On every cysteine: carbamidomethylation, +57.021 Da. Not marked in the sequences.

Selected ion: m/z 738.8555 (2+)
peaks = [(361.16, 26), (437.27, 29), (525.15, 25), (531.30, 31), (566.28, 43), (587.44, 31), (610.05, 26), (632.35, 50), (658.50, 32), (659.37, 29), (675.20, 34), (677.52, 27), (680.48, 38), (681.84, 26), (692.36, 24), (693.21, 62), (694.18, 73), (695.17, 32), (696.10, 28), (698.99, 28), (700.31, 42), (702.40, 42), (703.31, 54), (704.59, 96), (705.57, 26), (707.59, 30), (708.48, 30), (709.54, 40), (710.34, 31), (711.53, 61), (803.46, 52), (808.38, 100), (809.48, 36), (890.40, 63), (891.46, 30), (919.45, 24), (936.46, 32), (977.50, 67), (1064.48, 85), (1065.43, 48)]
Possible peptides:
* AAAAQSSSGNTGLGER, 0.99
Intensity explained: 32%
Cleavages seen: 8 of 15
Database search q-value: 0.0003
Protein match: Amastin (TCDM_09277, V5AQB9)
Order not fixed by the main ion series: A2-Q5, G9-N10, G12-L13, G14-R16
Peak identities: 361.16 -> y3 +GER; 531.30 -> y5 +GL; 632.35 -> y6 +T; 803.46 -> y8 +GN; 890.40 -> y9 +S; 977.50 -> y10 +S; 1064.48 -> y11 +S; 703.31 -> y15²⁺; 587.44 -> b7; 891.46 -> y9 isotope; 1065.43 -> y11 isotope

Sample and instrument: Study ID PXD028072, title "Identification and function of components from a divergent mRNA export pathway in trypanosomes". Organism(s): Trypanosoma cruzi Dm28c. Sample details: strain: Dm28c; genotype: wild type. The protease here was trypsin. Recorded on LTQ Orbitrap XL ETD. MS2 resolution: low (0.5 m/z tolerance).